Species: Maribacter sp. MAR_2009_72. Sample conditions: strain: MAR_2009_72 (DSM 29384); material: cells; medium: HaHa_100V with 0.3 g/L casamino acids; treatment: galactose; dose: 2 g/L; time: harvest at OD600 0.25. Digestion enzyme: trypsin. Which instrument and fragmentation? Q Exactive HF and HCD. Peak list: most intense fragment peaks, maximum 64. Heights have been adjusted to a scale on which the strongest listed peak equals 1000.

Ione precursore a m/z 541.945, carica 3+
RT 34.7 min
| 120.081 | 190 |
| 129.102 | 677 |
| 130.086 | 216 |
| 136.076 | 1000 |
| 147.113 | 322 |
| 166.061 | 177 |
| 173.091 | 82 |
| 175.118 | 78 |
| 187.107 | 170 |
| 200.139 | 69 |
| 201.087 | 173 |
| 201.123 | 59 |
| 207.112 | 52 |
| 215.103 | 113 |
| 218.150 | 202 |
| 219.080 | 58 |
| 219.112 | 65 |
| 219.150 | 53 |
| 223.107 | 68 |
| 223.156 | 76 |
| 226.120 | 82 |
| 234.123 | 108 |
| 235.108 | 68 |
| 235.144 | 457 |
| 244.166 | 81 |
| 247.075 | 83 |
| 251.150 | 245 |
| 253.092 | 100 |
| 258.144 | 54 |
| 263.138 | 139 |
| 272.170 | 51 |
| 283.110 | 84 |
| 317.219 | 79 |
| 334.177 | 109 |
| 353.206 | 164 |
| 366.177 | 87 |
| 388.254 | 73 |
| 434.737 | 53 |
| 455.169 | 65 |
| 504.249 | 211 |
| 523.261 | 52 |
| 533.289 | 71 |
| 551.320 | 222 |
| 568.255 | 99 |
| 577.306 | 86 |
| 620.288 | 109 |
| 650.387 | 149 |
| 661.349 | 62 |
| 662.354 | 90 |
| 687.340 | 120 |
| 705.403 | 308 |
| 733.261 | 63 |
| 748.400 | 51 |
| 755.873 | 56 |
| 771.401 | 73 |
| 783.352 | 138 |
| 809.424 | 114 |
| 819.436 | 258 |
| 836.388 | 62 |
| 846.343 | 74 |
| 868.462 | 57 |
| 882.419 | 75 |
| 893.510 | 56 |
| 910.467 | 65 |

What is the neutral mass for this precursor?
1622.813 Da, the result of (m/z minus 1.00728) times 3.

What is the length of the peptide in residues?
Its length is 14 residues.

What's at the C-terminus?
Lysine, written K.

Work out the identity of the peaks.
136.08 immonium Y
129.10 y1-H2O
147.11 y1
251.15 b2
551.32 y5
130.09 y1-NH3
504.25 y13(3+)
218.15 y2
650.39 y6
687.34 y12(2+)
334.18 internal-VYA
568.26 b5
366.18 b3
317.22 y3
223.16 a2
846.34 b7
388.25 y4
200.14 y2-H2O
455.17 internal-HDMA
201.12 y2-NH3
755.87 y13(2+)
893.51 y8

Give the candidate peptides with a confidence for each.
IHDMAYDKVYAVAK
How sure: almost certain